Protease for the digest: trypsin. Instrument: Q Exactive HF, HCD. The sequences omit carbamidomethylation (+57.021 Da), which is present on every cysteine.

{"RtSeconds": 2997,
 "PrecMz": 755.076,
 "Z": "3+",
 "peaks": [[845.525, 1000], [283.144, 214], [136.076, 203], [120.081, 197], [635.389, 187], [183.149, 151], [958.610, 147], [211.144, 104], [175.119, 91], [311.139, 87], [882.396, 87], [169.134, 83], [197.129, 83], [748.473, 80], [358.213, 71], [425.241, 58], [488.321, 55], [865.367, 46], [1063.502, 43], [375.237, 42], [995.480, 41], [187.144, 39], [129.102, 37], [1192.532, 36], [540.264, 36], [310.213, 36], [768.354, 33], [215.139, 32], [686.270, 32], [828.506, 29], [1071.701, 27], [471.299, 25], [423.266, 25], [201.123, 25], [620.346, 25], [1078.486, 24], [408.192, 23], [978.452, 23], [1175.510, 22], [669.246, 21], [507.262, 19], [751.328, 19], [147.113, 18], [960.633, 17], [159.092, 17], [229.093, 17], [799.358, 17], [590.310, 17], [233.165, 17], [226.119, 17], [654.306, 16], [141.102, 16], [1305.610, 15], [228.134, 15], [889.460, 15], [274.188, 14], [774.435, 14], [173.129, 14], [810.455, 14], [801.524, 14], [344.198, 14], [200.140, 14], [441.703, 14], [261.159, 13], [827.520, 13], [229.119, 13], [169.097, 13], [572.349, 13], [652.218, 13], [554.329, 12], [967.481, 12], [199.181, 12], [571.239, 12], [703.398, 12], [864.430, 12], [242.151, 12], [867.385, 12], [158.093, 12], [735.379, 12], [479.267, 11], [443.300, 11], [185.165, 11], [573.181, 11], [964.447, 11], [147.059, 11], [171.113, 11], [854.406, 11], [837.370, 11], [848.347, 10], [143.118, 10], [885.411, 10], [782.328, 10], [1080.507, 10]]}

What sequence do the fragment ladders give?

The precursor at m/z 755.076 with charge 3+ has a neutral mass of 2262.206 Da.

y series, C-terminal residue first, counted from water plus a proton (19.018):
y1 175.119: +156.101 = R
y2 274.188: +99.069 = V
y3 375.237: +101.049 = T
y4 488.321: +113.084 = L/I
y5 635.389: +147.068 = F
y6 748.473: +113.084 = L/I
y7 845.525: +97.052 = P
y8 958.610: +113.085 = L/I
y9 1071.701: +113.091 = L/I
The whole peptide (MH+) lies 1191.51 above the last y ion, matching a gap of unknown composition

b series, reading in from the N-terminus, initial value a proton (1.007):
b2 311.139: +310.132 = possibly F + Y
b3 408.192: +97.053 = P
b4 507.262: +99.070 = V
b5 620.346: +113.084 = L/I
b6 735.379: +115.033 = D
b8 964.447: +229.068 = possibly D + N
b9 1078.486: +114.039 = N
b10 1192.532: +114.046 = N
b11 1305.610: +113.078 = L/I

These steps get as far as [gap 310.132]PVLD[gap 229.068]NNLLPLFLTVR, leaving the gaps open. Mass does not tell L from I, so L stands for either.

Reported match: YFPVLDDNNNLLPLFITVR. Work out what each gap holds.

YF accounts for the 310.132 gap (calc. 310.132).
DN accounts for the 229.068 gap (calc. 229.070).
Whole peptide: calculated 2262.205 Da, measured 2262.206.

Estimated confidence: 99%
Peak identities: 120.08 (Imm-F), 136.08 (Imm-Y), 158.09 (y1-17), 169.13 (PV-28 internal), 173.13 (TV-28 internal), 175.12 (y1), 183.15 (LP-28 internal), 187.14 (IT-28 internal), 197.13 (PV internal), 200.14 (NL-28 internal), 201.12 (TV internal), 211.14 (LP internal), 215.14 (IT internal), 228.13 (NL internal), 229.09 (NN internal), 229.12 (LD internal), 233.17 (LF-28 internal), 261.16 (LF internal), 274.19 (y2), 283.14 (a2), 310.21 (PVL internal), 311.14 (b2), 344.20 (FPV internal), 358.21 (y3-17), 375.24 (y3), 408.19 (b3), 423.27 (y7^2), 425.24 (PVLD internal), 471.30 (LPLF internal), 479.27 (a4), 488.32 (y4), 507.26 (b4), 540.26 (PVLDD internal), 572.35 (PLFIT internal), 620.35 (b5), 635.39 (y5), 654.31 (PVLDDN internal), 735.38 (b6), 748.47 (y6), 827.52 (y7-18), 828.51 (y7-17), 845.53 (y7), 958.61 (y8), 964.45 (b8), 1071.70 (y9), 1078.49 (b9), 1175.51 (b10-17), 1192.53 (b10), 1305.61 (b11)